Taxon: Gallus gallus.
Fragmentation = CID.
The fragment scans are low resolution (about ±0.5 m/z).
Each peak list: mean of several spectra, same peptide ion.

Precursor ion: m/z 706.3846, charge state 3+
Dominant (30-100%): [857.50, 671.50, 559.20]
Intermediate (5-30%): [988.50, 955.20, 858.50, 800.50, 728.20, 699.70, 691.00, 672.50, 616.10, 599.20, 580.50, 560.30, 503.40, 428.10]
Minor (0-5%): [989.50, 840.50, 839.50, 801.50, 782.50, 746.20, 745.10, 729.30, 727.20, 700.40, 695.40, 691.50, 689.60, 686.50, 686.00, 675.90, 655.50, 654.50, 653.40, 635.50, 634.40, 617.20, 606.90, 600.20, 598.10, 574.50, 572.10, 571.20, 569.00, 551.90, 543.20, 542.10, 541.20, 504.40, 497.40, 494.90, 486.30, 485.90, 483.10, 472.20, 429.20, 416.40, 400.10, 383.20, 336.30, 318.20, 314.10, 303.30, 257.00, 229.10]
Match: MKLALKC[Carbamidomethyl]IGNMGEPASLKR
Confidence in the match: 99%
PTMs: carbamidomethylation on C7
Elemental formula: C90H161N27O25S3
Calculated monoisotopic mass: 2116.1319 Da
Matched intensity: 54%
Species: Gallus gallus
Fragment ions: 303.30 = y(2) | 416.40 = y(3) | 494.90 = y(9)++ | 503.40 = y(4) | 504.40 = y(4) isotope | 551.90 = y(10)++ | 574.50 = y(5) | 580.50 = y(11)++ | 653.40 = y(6)-H2O | 671.50 = y(6) | 672.50 = y(6) isotope | 800.50 = y(7) | 801.50 = y(7) isotope | 839.50 = y(8)-H2O | 840.50 = y(8)-H2O isotope | 857.50 = y(8) | 858.50 = y(8) isotope | 988.50 = y(9) | 989.50 = y(9) isotope